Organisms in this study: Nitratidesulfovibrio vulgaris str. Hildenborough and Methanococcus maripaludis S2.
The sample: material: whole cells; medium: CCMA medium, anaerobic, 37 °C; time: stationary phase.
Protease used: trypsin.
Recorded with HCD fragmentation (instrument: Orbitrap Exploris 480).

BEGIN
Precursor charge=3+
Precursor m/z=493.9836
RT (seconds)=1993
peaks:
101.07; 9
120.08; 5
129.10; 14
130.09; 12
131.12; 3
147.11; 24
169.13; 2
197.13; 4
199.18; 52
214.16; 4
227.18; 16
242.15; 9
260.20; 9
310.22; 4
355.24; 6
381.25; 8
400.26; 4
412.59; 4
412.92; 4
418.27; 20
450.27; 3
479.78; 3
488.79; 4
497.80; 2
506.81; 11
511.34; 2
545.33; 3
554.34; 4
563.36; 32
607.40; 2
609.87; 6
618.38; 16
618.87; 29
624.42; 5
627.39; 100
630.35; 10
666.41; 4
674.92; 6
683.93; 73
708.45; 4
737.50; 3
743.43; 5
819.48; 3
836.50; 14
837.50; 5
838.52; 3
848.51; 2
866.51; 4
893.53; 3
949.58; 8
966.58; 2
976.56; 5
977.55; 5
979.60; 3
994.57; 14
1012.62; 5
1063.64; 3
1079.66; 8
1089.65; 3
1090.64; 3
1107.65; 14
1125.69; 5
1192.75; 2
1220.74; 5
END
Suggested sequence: ILQLLRLPDGTIK
Posterior probability: 0.99
Monoisotopic mass: 1478.9184 Da
Precursor mass error: +7.1 ppm
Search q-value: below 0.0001
Organism: Nitratidesulfovibrio vulgaris
Stretches of unproven order: P8-D9, G10-T11
Matched peaks: 101.07 [Imm-Q], 129.10 [y1-18], 130.09 [y1-17], 147.11 [y1], 199.18 [a2], 214.16 [internal-LQ-28], 227.18 [b2], 242.15 [internal-LQ], 260.20 [y2], 355.24 [b3], 400.26 [y4-18], 418.27 [y4], 450.27 [y8^2+], 506.81 [y9^2+], 511.34 [internal-QLLR], 563.36 [y10^2+], 618.38 [y11-18^2+], 618.87 [y11-17^2+], 627.39 [y11^2+], 630.35 [y6], 674.92 [y12-18^2+], 683.93 [y12^2+], 737.50 [b6], 743.43 [y7], 1012.62 [y9], 1192.75 [a11], 1220.74 [b11]